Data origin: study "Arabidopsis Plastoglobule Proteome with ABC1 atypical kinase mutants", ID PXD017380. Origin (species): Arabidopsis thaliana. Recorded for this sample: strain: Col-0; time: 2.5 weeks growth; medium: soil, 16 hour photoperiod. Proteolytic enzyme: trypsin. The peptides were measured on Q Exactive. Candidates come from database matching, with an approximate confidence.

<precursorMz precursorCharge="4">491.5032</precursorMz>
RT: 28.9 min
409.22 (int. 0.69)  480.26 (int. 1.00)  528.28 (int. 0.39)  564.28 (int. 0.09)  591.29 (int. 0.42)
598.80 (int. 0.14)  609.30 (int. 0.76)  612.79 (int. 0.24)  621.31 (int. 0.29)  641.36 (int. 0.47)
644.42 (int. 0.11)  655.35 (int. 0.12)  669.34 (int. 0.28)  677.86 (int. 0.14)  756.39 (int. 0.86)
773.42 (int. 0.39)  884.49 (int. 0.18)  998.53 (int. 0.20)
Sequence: LREEIDKNEGGLEAFSR
Assignment confidence: 99%
Other contenders: none
Theoretical neutral mass: 1961.9807 Da; Matched intensity: 89%; Bond coverage: 10 of 16; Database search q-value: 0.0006; Residues the ladder does not order: L1-E4, F15-R17
Fragment assignments: 409.22 (y3); 480.26 (y4); 528.28 (b4); 564.28 (b9++); 591.29 (y5-H2O); 609.30 (y5); 612.79 (b11-NH3++); 621.31 (b11++); 641.36 (b5); 669.34 (b12-NH3++); 677.86 (b12++); 756.39 (b6); 884.49 (b7); 998.53 (b8)